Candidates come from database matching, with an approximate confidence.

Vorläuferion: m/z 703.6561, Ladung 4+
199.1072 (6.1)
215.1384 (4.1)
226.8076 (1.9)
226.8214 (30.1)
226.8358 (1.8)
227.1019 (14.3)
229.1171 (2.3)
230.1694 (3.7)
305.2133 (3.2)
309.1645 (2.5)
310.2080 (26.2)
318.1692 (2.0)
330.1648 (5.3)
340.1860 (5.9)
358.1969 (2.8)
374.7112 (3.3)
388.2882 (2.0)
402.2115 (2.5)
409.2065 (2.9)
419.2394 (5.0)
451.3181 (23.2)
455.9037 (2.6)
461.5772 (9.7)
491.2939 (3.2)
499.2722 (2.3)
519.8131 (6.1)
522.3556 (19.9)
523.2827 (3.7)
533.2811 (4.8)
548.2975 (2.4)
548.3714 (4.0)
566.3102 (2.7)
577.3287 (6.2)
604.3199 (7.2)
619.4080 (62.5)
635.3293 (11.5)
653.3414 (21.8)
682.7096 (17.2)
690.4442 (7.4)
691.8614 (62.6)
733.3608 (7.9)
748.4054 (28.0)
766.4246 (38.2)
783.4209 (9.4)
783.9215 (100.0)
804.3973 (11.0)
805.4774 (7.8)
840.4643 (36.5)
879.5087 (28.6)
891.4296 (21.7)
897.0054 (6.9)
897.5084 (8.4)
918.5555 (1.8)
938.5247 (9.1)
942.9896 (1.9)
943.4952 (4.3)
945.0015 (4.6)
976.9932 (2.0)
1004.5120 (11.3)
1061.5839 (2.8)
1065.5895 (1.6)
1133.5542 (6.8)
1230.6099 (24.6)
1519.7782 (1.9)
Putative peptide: [+304.2071]-WDK[+304.2071]DNDIAILTLDAPAK[+304.2071] (0.99)
PTMs: a TMTpro tag on the N-terminus, a TMTpro tag on K3 and a TMTpro tag on K17
Molecular formula: C109[13C]21H210N24[15N]6O37
Precursor mass error: -1.7 ppm
Intensity explained: 55%
Cleavages seen: 14 of 16
Source protein: Heat-shock protein HtrA (B9G79_02060, A0A1Z3N4N2)
Position in protein: 88-104
Taxon: Bdellovibrio bacteriovorus
Explained peaks:
199.1072 (6.1) (?)
215.1384 (4.1) (internal LT)
226.8076 (1.9) (?)
226.8214 (30.1) (?)
226.8358 (1.8) (?)
227.1019 (14.3) (?)
229.1171 (2.3) (internal DI)
230.1694 (3.7) (?)
305.2133 (3.2) (tag ion)
309.1645 (2.5) (?)
310.2080 (26.2) (y3^2)
318.1692 (2.0) (?)
330.1648 (5.3) (internal TLD)
340.1860 (5.9) (?)
358.1969 (2.8) (?)
374.7112 (3.3) (?)
388.2882 (2.0) (?)
402.2115 (2.5) (?)
409.2065 (2.9) (?)
419.2394 (5.0) (?)
451.3181 (23.2) (y1)
455.9037 (2.6) (?)
461.5772 (9.7) (?)
491.2939 (3.2) (b1)
499.2722 (2.3) (?)
519.8131 (6.1) (b3^2)
522.3556 (19.9) (y2)
523.2827 (3.7) (?)
533.2811 (4.8) (?)
548.2975 (2.4) (?)
548.3714 (4.0) (?)
566.3102 (2.7) (?)
577.3287 (6.2) (b4^2)
604.3199 (7.2) (?)
619.4080 (62.5) (y3)
635.3293 (11.5) (?)
653.3414 (21.8) (?)
682.7096 (17.2) (?)
690.4442 (7.4) (y4)
691.8614 (62.6) (b6^2)
733.3608 (7.9) (?)
748.4054 (28.0) (b7^2)
766.4246 (38.2) (?)
783.4209 (9.4) (?)
783.9215 (100.0) (b8^2)
804.3973 (11.0) (?)
805.4774 (7.8) (y5)
840.4643 (36.5) (b9^2)
879.5087 (28.6) (?)
891.4296 (21.7) (?)
897.0054 (6.9) (b10^2)
897.5084 (8.4) (b10^2 13C)
918.5555 (1.8) (y6)
938.5247 (9.1) (b11-H2O^2)
942.9896 (1.9) (?)
943.4952 (4.3) (?)
945.0015 (4.6) (?)
976.9932 (2.0) (?)
1004.5120 (11.3) (?)
1061.5839 (2.8) (b13^2)
1065.5895 (1.6) (?)
1133.5542 (6.8) (?)
1230.6099 (24.6) (?)
1519.7782 (1.9) (?)
Likely co-fragmented peptide: [+304.2071]-SSSSLLPELSAEANPFR/3 at m/z 703.71, with y3 (419.2394), y4 (533.2811), b3 (566.3102), y5 (604.3199), b4 (653.3414), y6 (733.3608), b5 (766.4246), y7 (804.3973), b6 (879.5087), y8 (891.4296), y9 (1004.5120), y10 (1133.5542), y11 (1230.6099)

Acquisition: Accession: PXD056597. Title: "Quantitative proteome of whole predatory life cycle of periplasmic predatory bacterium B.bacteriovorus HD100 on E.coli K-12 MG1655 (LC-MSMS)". Species sampled: Bdellovibrio bacteriovorus HD100. Conditions of this sample: strain: HD100 and K-12 MG1655; material: cell pellet; genotype: wild type; medium: Ca/HEPES buffer. enzyme=trypsin. Source instrument: Orbitrap Fusion Lumos.